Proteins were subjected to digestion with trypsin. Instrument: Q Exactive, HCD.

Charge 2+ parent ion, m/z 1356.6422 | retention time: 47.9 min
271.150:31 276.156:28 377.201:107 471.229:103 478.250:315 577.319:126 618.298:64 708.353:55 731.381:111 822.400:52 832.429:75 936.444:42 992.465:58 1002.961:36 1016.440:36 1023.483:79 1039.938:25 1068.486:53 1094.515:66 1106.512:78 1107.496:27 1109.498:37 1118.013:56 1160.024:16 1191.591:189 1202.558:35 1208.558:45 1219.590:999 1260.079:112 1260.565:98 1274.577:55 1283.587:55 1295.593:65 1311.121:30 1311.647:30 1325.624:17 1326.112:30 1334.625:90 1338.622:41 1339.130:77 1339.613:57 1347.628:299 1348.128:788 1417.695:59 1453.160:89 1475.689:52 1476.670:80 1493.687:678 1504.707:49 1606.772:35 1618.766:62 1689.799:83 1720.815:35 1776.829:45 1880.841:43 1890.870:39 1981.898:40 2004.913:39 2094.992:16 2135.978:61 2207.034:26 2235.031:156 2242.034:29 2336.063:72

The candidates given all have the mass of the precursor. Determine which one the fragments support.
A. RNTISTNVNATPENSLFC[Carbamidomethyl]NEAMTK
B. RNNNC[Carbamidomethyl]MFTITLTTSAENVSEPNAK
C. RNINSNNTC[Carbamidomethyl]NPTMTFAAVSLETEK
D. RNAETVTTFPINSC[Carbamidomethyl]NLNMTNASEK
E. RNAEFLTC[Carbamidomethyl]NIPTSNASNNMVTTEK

E, which is RNAEFLTC[Carbamidomethyl]NIPTSNASNNMVTTEK.

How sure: high
Peak labels: b_2 (271.150), y_2 (276.156), y_3 (377.201), b_4 (471.229), y_4 (478.250), y_5 (577.319), b_5 (618.298), y_6 (708.353), b_6 (731.381), y_7 (822.400), b_7 (832.429), y_8 (936.444), b_8 (992.465), b_18^2 (1002.961), y_9 (1023.483), b_19^2 (1068.486), y_10 (1094.515), b_9 (1106.512), b_20-NH3^2 (1109.498), b_20^2 (1118.013), b_21-NH3^2 (1160.024), a_10 (1191.591), b_10-NH3 (1202.558), y_11 (1208.558), b_10 (1219.590), b_23-H2O^2 (1274.577), b_23^2 (1283.587), y_12 (1295.593), p-H2O^2 (1347.628), p-NH3^2 (1348.128), b_12 (1417.695), y_14-H2O (1475.689), y_14-NH3 (1476.670), y_14 (1493.687), b_13 (1504.707), y_15 (1606.772), b_14 (1618.766), b_15 (1689.799), y_16 (1720.815), b_16 (1776.829), y_17 (1880.841), b_17 (1890.870), y_18 (1981.898), b_18 (2004.913), y_19 (2094.992), b_19 (2135.978), a_20 (2207.034), b_20 (2235.031), y_20 (2242.034), b_21 (2336.063)